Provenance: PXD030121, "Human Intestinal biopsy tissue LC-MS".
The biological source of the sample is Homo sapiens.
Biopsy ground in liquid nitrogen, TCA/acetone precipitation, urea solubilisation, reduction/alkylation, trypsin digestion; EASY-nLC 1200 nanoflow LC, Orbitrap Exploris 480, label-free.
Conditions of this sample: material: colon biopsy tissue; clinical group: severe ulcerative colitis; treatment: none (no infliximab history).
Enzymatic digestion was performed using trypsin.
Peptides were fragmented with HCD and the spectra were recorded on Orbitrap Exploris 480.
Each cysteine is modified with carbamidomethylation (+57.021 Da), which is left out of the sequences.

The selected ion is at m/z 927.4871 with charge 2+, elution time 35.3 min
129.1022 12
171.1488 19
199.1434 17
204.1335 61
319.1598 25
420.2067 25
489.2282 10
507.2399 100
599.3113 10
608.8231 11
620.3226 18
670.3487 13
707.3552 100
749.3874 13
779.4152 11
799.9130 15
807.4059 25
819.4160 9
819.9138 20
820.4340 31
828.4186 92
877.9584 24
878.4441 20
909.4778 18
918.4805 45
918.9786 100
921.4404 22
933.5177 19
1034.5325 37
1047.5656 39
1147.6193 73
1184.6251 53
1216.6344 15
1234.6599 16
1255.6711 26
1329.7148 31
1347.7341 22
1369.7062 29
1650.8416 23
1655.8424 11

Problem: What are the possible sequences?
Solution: VVGTQNAHNLISISTDGK
Estimated probability: 0.99

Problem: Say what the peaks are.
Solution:
204.1335	y2 +GK
319.1598	y3 +D
420.2067	y4 +T
507.2399	y5 +S
620.3226	y6 +I
707.3552	y7 +S
820.4340	y8 +I
933.5177	y9 +L
1047.5656	y10 +N
1184.6251	y11 +H
1255.6711	y12 +A
1369.7062	y13 +N
749.3874	y14^2 +Q
799.9130	y15^2 +T
1655.8424	y16 +G
828.4186	y16^2
877.9584	y17^2 +V
199.1434	b2 +VV
599.3113	b6
670.3487	b7 +A
807.4059	b8 +H
921.4404	b9 +N
1034.5325	b10 +L
1147.6193	b11 +I
1234.6599	b12 +S
1347.7341	b13 +I
1650.8416	b16 +STD
129.1022	y1-H2O
489.2282	y5-H2O
819.4160	y16-H2O^2
819.9138	y16-NH3^2
1216.6344	b12-H2O
608.8231	b12-H2O^2
1329.7148	b13-H2O
171.1488	a2
779.4152	a8
918.4805	precursor-H2O^2
918.9786	precursor-NH3^2